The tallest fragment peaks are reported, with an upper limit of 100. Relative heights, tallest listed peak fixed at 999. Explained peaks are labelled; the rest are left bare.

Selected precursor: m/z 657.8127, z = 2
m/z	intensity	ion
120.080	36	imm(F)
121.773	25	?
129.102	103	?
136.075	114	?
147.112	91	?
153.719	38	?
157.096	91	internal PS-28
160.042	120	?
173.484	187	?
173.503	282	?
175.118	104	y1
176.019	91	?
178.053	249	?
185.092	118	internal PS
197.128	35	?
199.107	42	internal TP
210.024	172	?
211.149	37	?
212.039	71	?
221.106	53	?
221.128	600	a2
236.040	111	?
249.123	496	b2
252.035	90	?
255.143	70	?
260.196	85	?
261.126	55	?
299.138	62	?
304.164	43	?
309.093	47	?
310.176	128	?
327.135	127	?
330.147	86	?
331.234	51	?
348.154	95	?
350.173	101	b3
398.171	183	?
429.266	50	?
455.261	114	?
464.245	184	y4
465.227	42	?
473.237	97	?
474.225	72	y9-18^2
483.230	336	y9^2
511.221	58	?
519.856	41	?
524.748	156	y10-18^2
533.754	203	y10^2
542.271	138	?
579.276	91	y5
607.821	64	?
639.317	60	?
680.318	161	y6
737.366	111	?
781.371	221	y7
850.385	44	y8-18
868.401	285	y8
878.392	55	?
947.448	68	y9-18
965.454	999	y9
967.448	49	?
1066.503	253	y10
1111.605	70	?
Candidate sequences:
1) TFTPSTTDTSTR [0.99]
Molecular formula: C54H87N15O23
Calculated mass: 1313.6099 Da
Intensity explained: 55%
Backbone bonds with an ion: 8 of 11
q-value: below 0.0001
Protein: C5a anaphylatoxin chemotactic receptor 1 (C5ar1, P30993)
Position in protein: 335-346
Observed mass: 1313.611 Da
Order not shown by the fragments: T1-F2, T9-T11

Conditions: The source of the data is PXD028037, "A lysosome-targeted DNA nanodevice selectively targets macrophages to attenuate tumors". The sample under study is from Mus musculus. Proteins were subjected to digestion with trypsin. The mass spectrometer used was Orbitrap Fusion Lumos, with HCD as the fragmentation method.